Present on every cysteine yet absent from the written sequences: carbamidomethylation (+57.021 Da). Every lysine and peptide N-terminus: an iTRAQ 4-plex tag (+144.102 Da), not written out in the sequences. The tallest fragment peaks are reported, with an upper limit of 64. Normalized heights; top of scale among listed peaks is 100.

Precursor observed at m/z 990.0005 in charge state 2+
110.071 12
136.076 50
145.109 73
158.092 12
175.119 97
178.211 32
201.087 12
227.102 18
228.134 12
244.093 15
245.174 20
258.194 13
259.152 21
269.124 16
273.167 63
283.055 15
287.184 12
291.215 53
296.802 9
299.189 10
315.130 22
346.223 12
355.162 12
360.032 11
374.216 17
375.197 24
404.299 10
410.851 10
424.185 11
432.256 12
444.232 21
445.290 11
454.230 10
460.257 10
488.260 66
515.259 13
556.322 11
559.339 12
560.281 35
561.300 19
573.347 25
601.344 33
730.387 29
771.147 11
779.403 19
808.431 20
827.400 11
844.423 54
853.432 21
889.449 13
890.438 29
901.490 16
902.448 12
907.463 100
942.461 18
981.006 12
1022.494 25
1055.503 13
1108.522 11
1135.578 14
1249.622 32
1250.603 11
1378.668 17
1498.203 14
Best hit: QTNLENLDQAFSVAER - secure
Calculated mass: 1977.9878 Da; Error: -0.7 ppm; Share of listed intensity explained: 62%; Protein: Plectin (Plec, Q9QXS1); Protein positions: 361-376; Taxon: Mus musculus; Measured neutral mass: 1977.986 Da
Identified fragments: 175.119 -> y1, 375.197 -> y3, 561.300 -> y5, 779.403 -> y7, 907.463 -> y8, 454.230 -> y8 2+, 1022.494 -> y9, 1135.578 -> y10, 1249.622 -> y11, 1378.668 -> y12, 273.167 -> b1, 374.216 -> b2, 488.260 -> b3, 601.344 -> b4, 730.387 -> b5, 844.423 -> b6, 158.092 -> y1-NH3, 889.449 -> y8-H2O, 890.438 -> y8-NH3, 827.400 -> b6-NH3, 1055.503 -> b8-NH3, 245.174 -> a1, 346.223 -> a2, 460.257 -> a3, 573.347 -> a4, 981.006 -> precursor-H2O 2+, 201.087 -> AE internal, 228.134 -> NL internal, 244.093 -> EN internal, 315.130 -> DQA internal, 145.109 -> intact tag

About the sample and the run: In terms of species, the sample is from Mus musculus. Sample details: material: sperm; itraq mix: Cmtm4 knockout and wild type. The proteins were cleaved with trypsin. The data come from Q Exactive.